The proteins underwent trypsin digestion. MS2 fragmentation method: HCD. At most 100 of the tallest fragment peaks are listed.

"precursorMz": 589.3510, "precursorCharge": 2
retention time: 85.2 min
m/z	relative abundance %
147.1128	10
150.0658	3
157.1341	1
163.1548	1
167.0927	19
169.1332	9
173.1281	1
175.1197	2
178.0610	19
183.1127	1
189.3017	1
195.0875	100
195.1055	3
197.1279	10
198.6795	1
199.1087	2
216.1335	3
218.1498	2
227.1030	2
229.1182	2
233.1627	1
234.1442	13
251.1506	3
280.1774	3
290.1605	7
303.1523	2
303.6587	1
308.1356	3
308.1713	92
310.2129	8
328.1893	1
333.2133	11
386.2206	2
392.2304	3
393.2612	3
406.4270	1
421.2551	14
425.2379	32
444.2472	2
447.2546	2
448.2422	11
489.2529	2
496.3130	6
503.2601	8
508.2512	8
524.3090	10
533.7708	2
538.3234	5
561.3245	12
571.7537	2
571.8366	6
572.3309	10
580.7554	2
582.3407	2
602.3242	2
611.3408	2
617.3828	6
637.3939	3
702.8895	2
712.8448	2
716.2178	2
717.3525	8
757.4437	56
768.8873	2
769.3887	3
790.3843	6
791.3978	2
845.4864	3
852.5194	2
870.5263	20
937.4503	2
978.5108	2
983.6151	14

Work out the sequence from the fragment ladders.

Converting the precursor at m/z 589.3510 (2+) to neutral mass gives 1176.687 Da.

Starting from water plus a proton (19.018), the y series reads from the C-terminus:
y1 147.1128: +128.0950 = K
y2 234.1442: +87.0314 = S
y3 333.2133: +99.0691 = V
y4 448.2422: +115.0289 = D
y5 561.3245: +113.0823 = L/I
y7 757.4437: +196.1192 = perhaps P + V (order unknown)
y8 870.5263: +113.0826 = L/I
y9 983.6151: +113.0888 = L/I
The gap from the last y ion to the whole peptide (MH+) is 194.08, which corresponds to perhaps G + H (order unknown)

b ions: N-terminus first, starting mass one proton (1.007):
b2 195.0875: +194.0802 = perhaps G + H (order unknown)
b3 308.1713: +113.0838 = L/I
b4 421.2551: +113.0838 = L/I
b6 617.3828: +196.1277 = perhaps P + V (order unknown)
b8 845.4864: +228.1036 = perhaps D + L/I, or E + V, or M + P, or N + N (order unknown)
Delta mass, final b ion to full peptide (MH+ minus water): 314.20 = a gap (residues unknown)

The steps fix {194.0802}LL{196.1277}LDVSK, where a mass stands for residues that they leave open. Leu and Ile weigh the same, so both are written L.

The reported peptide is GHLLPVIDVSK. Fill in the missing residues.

Gap 194.0802 -> GH (194.080)
Gap 196.1277 -> PV (196.121)
Calculated mass 1176.687 Da; observed 1176.687 Da.

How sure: high, 99%
Peak assignments:
y1	147.1128
a2	167.0927
int(PV-CO)	169.1332
b2	195.0875
int(PV)	197.1279
y2-H2O	216.1335
int(ID)	229.1182
y2	234.1442
a3	280.1774
b3-H2O	290.1605
b3	308.1713
int(LPV)	310.2129
int(VID)	328.1893
y3	333.2133
a4	393.2612
b4	421.2551
int(PVID)	425.2379
y4	448.2422
int(PVIDV)	524.3090
y5	561.3245
int(PVIDVS)	611.3408
b6	617.3828
y7	757.4437
b8	845.4864
y8-H2O	852.5194
y8	870.5263
y9	983.6151
Further peaks fit a co-eluting peptide: LHGAEPANFLDVGGGANK [z=3] - b2 251.1506, y6 503.2601, b5 508.2512, y7 602.3242, y8 717.3525, b8 790.3843, b9 937.4503